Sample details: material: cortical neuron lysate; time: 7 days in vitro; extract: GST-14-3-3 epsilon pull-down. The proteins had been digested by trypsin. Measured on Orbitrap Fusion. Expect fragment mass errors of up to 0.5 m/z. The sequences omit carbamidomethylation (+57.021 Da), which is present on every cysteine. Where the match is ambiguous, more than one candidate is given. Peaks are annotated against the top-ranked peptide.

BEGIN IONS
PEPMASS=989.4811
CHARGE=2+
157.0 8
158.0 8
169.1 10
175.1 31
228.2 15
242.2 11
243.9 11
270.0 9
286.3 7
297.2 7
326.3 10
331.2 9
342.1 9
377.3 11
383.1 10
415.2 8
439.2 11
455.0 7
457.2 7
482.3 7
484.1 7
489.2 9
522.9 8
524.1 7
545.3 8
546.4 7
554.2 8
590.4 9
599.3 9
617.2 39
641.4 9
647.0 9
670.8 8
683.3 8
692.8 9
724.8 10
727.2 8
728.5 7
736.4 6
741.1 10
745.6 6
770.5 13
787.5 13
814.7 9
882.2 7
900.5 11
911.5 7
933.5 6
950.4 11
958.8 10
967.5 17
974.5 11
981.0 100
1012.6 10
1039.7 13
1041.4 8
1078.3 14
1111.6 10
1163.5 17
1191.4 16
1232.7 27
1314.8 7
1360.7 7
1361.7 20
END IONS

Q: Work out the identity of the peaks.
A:
- y1, 175.1
- y7, 787.5
- y8, 900.5
- y11, 1232.7
- y12, 1361.7
- y16 2+, 911.5
- b3, 415.2
- b5, 617.2
- b8, 950.4
- b9, 1078.3
- b10, 1191.4
- b4-H2O, 484.1
- b5-H2O, 599.3
- b6-H2O, 728.5
- a10, 1163.5

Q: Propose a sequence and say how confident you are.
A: REESDEGFQIPATITER, confident, 99%

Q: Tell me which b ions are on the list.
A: b3, b5, b8, b9 and b10.

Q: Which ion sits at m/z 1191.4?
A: Assignment for m/z 1191.4: b10, i.e. the first 10 residues (REESDEGFQI), charge 1+.

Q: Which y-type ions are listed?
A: y1, y7, y8, y11, y12 and y16.